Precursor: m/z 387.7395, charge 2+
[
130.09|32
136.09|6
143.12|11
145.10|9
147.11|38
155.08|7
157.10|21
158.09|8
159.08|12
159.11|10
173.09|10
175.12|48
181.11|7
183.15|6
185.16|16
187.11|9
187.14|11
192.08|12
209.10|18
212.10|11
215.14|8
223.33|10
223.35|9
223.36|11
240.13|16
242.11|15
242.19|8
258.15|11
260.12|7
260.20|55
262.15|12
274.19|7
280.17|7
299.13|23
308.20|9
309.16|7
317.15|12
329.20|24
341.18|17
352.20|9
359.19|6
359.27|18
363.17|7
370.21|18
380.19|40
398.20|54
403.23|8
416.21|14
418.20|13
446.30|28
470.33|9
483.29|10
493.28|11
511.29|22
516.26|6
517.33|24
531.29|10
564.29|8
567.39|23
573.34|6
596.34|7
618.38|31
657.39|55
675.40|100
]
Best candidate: VGTASVIK, probability 99%
Modified residues: none
Chemical formula: C34H63N9O11
Theoretical neutral mass: 773.4647 Da
Mass error: -0.3 ppm
Cleavages seen: 7 of 7
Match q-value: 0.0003
Species: Cajanus cajan
Measured neutral mass: 773.464 Da
Identified fragments:
m/z 130.09: y1-NH3
m/z 145.10: TA-CO internal
m/z 147.11: y1
m/z 155.08: TA-H2O internal
m/z 157.10: b2
m/z 159.08: GT internal
m/z 159.11: SV-CO internal
m/z 173.09: TA internal
m/z 187.11: SV internal
m/z 215.14: y4-NH3(2+)
m/z 240.13: b3-H2O
m/z 242.11: TAS-H2O internal
m/z 242.19: y2-H2O
m/z 258.15: b3
m/z 260.12: TAS internal
m/z 260.20: y2
m/z 317.15: GTAS internal
m/z 329.20: y7-H2O(2+)
m/z 359.19: TASV internal
m/z 359.27: y3
m/z 398.20: b5-H2O
m/z 416.21: b5
m/z 446.30: y4
m/z 517.33: y5
m/z 618.38: y6
m/z 657.39: y7-H2O
m/z 675.40: y7

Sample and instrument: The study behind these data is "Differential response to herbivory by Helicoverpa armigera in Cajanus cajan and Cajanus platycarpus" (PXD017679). Sample species: Cajanus cajan. Recorded for this sample: material: leaf. Protein digestion was performed with trypsin. Measurements were performed with Q Exactive HF as the instrument.